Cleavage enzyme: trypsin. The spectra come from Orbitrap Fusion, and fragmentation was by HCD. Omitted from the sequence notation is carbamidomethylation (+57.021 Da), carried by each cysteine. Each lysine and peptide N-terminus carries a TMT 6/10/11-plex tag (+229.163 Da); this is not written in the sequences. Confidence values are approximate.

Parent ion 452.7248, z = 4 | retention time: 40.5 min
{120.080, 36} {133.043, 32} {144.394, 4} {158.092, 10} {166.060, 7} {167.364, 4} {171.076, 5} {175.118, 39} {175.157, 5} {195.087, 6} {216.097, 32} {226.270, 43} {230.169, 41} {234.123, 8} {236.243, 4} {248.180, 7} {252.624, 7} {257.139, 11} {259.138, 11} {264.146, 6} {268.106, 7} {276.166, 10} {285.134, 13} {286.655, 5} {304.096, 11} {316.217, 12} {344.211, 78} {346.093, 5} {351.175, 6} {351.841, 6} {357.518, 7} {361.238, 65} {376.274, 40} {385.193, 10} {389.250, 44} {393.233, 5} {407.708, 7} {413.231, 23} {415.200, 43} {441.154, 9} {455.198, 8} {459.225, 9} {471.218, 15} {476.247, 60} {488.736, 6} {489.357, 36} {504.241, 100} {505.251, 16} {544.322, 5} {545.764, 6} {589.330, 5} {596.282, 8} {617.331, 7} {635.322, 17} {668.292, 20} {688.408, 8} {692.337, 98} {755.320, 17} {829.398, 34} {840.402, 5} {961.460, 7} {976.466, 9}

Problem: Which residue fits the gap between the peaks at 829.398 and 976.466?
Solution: That is a gap of 147.068, so it matches phenylalanine (F) (residue mass 147.068).

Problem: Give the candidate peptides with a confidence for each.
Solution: NCLTNFHGMDLTR, 99%

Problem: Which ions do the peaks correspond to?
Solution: 175.118 y1, 276.166 y2, 389.250 y3, 635.322 y5, 692.337 y6, 829.398 y7, 415.200 y7++, 976.466 y8, 488.736 y8++, 545.764 y9++, 596.282 y10++, 344.211 b1, 504.241 b2, 617.331 b3, 158.092 y1-NH3, 259.138 y2-NH3, 316.217 a1, 476.247 a2, 589.330 a3, 195.087 int. HG, 216.097 int. TN, 257.139 int. FH-CO, 285.134 int. FH, 304.096 int. GMD, 441.154 int. HGMD, 120.080 immonium F, 133.043 immonium C(cam), 230.169 whole tag

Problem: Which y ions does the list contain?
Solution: y1, y2, y3, y5, y6, y7, y8, y9 and y10.